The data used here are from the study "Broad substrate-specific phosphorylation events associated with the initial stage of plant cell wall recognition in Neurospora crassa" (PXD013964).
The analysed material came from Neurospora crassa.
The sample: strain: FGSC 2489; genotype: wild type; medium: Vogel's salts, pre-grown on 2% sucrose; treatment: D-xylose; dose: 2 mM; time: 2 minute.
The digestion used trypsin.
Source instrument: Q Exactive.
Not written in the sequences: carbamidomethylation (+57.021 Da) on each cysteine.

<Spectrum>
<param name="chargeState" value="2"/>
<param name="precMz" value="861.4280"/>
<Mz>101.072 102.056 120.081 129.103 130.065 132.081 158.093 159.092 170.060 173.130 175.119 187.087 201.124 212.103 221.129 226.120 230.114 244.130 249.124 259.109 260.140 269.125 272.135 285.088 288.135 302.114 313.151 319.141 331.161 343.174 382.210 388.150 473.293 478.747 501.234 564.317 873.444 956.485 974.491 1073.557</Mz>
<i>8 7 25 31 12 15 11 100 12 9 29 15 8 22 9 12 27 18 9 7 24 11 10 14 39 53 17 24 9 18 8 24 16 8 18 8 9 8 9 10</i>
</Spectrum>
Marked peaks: immonium W (159.092); y2-NH3 (302.114); immonium F (120.081); y2 (319.141); int TQT-H2O (313.151); int PNG (269.125); b10 (1073.557); int TQT (331.161); a2 (221.129); b8 (873.444); b9 (974.491); b2 (249.124); b9-H2O^2+ (478.747); immonium Q (101.072); b9-H2O (956.485); int PNGL (382.210)
Putative peptide: FTDKPNGLTVTQTWN
Confidence: 90%
Mods: none; Elemental formula: C77H116N20O25; Share of listed intensity explained: 44%; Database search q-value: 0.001; Species: Neurospora crassa; Neutral mass: 1720.841 Da; Specificity: one end was not made by the enzyme; Order taken from the database: F1-T2, D3-L8, T11-T13, W14-N15